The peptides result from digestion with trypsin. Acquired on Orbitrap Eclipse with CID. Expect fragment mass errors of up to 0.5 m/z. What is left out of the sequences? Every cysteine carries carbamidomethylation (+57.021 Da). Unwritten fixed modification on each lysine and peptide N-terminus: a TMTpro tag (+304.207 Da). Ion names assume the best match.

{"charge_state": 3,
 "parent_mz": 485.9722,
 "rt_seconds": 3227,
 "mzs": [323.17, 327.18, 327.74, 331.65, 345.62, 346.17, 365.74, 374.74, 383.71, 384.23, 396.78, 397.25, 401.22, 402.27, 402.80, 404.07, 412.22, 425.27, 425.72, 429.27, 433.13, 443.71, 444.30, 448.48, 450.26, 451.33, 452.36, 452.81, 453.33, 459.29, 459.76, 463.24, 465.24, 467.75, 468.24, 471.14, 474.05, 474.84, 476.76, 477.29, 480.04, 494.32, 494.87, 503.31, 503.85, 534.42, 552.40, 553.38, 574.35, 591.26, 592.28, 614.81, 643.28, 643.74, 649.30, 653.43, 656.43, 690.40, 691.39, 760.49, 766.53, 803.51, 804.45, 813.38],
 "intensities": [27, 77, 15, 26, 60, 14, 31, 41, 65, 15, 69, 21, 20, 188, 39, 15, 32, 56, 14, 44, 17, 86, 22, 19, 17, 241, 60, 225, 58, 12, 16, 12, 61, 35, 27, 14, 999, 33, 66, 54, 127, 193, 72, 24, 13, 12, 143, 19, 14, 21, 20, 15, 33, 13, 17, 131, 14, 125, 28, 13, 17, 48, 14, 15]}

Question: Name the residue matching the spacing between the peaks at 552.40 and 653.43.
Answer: The difference is 101.03, which corresponds to threonine (T), residue mass 101.05.

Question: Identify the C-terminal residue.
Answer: Lysine (K)

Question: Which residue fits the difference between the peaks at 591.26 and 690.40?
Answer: Observed difference: 99.14. Matching residue: valine (V). Residue mass: 99.07.

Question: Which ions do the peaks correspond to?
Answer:
y1	451.33
y2	552.40
y3	653.43
b3	591.26
b4	690.40
b5	803.51
b5^2+	402.27
b7^2+	503.31
b6-H2O^2+	443.71
b7-H2O^2+	494.32
b6^2+ or y6-H2O^2+	452.81
parent-H2O^3+	480.04
y1 13C	452.36
y2 13C	553.38
b4 13C	691.39
b5 13C	804.45

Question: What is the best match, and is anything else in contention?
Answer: TQGVITTK, probability 99%